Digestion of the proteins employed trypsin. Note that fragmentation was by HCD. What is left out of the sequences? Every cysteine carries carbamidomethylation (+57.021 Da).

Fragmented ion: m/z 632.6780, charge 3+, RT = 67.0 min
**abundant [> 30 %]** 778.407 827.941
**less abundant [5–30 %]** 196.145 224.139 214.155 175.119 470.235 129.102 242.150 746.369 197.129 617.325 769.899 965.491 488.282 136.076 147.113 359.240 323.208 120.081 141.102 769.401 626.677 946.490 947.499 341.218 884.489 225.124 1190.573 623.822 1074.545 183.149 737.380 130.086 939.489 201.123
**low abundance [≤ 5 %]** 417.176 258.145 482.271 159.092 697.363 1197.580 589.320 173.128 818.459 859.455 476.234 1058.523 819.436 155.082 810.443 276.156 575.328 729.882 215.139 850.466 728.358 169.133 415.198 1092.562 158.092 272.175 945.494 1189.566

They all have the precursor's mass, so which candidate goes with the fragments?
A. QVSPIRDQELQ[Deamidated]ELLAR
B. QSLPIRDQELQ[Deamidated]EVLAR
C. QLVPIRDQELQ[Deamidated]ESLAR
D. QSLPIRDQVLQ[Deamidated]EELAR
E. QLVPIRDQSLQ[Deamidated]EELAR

E fits best. Per candidate, the matched b and y ions number 4 for A, 5 for B, 12 for C, 9 for D and 16 for E.

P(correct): 99%
Interpreted peaks: 158.092 = y1-NH3, 169.133 = int VP-CO, 173.128 = int SL-CO, 175.119 = y1, 197.129 = int VP, 201.123 = int SL, 214.155 = a2, 224.139 = b2-H2O, 225.124 = b2-NH3, 242.150 = b2, 323.208 = b3-H2O, 341.218 = b3, 359.240 = y3, 482.271 = int PIRD, 488.282 = y4, 617.325 = y5, 626.677 = precursor-H2O+++, 697.363 = int PIRDQS, 728.358 = y6-H2O, 729.882 = y12++, 746.369 = y6, 769.401 = b13++, 769.899 = y13-NH3++, 778.407 = y13++, 819.436 = y14-NH3++, 827.941 = y14++, 859.455 = y7, 884.489 = y15++, 946.490 = y8, 947.499 = y8 isotope, 1074.545 = y9, 1189.566 = y10